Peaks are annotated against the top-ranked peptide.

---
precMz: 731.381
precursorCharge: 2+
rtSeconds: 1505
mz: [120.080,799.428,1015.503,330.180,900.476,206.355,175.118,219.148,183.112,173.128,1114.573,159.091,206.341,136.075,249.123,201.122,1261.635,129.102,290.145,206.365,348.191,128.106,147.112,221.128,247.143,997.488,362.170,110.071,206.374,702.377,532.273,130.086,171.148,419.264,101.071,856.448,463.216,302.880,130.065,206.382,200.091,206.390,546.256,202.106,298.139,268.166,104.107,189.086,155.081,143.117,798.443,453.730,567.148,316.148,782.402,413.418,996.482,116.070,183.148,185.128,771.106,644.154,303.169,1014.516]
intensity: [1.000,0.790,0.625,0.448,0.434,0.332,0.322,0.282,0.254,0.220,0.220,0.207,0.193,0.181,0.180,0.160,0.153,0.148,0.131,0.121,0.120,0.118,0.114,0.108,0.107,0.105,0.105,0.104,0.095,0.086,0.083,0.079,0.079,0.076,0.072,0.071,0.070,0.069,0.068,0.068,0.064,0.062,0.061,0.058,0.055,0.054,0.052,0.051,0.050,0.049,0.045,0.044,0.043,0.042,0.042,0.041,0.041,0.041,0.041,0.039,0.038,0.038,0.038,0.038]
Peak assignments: 120.080 [imm F]; 155.081 [int(PG)]; 173.128 [a2]; 175.118 [y1]; 183.112 [b2-H2O]; 201.122 [b2]; 219.148 [int(FV-CO)]; 221.128 [int(TF-CO)]; 247.143 [int(FV)]; 249.123 [int(TF)]; 268.166 [int(PGI)]; 290.145 [y2]; 298.139 [int(VDT-H2O)]; 316.148 [int(VDT)]; 330.180 [b3-H2O]; 348.191 [b3]; 362.170 [int(FVD)]; 463.216 [int(TFVD)]; 532.273 [y4]; 702.377 [y6]; 782.402 [y7-NH3]; 799.428 [y7]; 900.476 [y8]; 997.488 [y9-H2O]; 1015.503 [y9]; 1114.573 [y10]; 1261.635 [y11]
Ranked matches:
#1 VTFVDTPGIIEN[Deamidated]R (confident)
Molecular formula: C65H104N16O22 | Theoretical neutral mass: 1460.7511 Da | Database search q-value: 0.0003 | Protein: Sarcalumenin (Srl, Q7TQ48) | Residues: 185-197 | Protein's organism: Mus musculus | Order not fixed by the main ion series: V1-T2, G8-I9, I10-E11

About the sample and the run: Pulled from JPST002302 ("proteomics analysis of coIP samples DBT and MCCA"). The sample is from Mus musculus. Digestion was done with trypsin. MS instrument: Q Exactive | fragmentation: HCD.